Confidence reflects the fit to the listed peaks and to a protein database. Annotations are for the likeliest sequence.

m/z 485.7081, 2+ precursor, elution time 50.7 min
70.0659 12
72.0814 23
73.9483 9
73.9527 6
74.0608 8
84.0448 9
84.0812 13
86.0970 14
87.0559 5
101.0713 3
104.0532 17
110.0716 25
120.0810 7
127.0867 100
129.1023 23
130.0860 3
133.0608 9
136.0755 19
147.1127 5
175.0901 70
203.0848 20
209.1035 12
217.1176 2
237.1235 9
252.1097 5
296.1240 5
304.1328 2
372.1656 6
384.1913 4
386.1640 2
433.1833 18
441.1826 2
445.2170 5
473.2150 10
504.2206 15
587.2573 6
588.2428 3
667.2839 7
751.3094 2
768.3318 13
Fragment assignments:
ion	m/z
y2	296.1240
y3	433.1833
y4	504.2206
y5	667.2839
y6	768.3318
b2	203.0848
b3	304.1328
y6-NH3	751.3094
y7-H2O²⁺	441.1826
b7-H2O²⁺	386.1640
a2	175.0901
internal-AH	209.1035
internal-HN	252.1097
internal-YAH	372.1656
internal-TYAH	473.2150
immonium T	74.0608
immonium N	87.0559
immonium M	104.0532
immonium H	110.0716
immonium Y	136.0755
Candidates, best first:
1. AMTYAHNY: very high
PTMs: none
Molecular formula: C43H59N11O13S
Error: +0.2 ppm
Bonds covered: 5 of 7
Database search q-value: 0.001
Precursor neutral mass: 969.402 Da
Residues whose order the peaks leave open: A1-M2, N7-Y8

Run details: Sample from Nematostella vectensis. Digestion of the proteins employed trypsin. Spectra from Q Exactive, fragmentation method HCD.